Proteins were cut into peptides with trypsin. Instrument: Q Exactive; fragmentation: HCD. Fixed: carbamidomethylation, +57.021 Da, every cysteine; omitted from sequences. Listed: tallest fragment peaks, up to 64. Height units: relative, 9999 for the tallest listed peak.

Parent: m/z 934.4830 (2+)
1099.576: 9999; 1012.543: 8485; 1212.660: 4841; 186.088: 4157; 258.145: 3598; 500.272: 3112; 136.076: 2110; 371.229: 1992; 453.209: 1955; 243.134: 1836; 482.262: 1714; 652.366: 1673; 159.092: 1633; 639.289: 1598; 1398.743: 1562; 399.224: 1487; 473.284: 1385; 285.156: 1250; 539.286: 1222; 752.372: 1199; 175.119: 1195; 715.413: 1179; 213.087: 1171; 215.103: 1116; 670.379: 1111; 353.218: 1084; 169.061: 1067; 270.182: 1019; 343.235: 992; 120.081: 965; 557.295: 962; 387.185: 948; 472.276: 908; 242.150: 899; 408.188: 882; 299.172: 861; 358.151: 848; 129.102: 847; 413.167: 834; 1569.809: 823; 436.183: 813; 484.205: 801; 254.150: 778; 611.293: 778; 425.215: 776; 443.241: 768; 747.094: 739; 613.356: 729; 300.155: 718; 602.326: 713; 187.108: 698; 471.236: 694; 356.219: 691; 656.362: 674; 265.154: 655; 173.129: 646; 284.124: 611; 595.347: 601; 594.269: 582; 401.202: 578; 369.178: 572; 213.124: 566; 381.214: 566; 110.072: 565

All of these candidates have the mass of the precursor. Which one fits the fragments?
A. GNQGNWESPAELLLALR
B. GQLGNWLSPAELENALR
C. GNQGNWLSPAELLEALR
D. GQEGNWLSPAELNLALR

B fits best. Series b and y, matched ions: 1 for A, 11 for B, 1 for C and 2 for D.

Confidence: 90%
Annotation: 175.119 y1, 473.284 y4, 602.326 y5, 715.413 y6, 1012.543 y9, 1099.576 y10, 1212.660 y11, 1398.743 y12, 1569.809 y14, 186.088 b2, 299.172 b3, 169.061 b2-NH3, 453.209 b5-NH3, 639.289 b6-NH3, 752.372 b7-NH3, 242.150 QL internal, 243.134 EL internal, 285.156 LGN internal, 358.151 GNW internal, 471.236 LGNW internal, 159.092 Imm-W